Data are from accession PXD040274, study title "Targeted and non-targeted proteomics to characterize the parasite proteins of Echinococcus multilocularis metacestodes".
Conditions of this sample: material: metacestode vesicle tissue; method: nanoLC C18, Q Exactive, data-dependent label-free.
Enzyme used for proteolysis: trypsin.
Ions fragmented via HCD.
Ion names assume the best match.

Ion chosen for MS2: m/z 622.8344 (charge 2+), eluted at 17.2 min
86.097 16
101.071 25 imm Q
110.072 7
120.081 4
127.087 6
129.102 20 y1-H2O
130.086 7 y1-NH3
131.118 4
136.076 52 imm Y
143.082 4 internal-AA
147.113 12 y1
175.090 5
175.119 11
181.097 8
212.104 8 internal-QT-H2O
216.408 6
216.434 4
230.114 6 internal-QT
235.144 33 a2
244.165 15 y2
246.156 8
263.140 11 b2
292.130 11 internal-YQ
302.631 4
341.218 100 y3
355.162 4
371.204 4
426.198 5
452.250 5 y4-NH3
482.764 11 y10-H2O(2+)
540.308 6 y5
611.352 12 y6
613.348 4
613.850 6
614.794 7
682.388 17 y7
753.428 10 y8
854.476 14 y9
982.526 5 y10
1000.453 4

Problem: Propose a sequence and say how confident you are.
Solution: VYQTAAAAQPPK
Est. probability: 99%

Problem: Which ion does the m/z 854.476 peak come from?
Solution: The ion at m/z 854.476 is y9, corresponding to the last 9 residues (TAAAAQPPK), charge 1+.

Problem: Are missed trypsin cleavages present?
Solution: The peptide contains none.

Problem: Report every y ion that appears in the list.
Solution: y1, y2, y3, y5, y6, y7, y8, y9 and y10.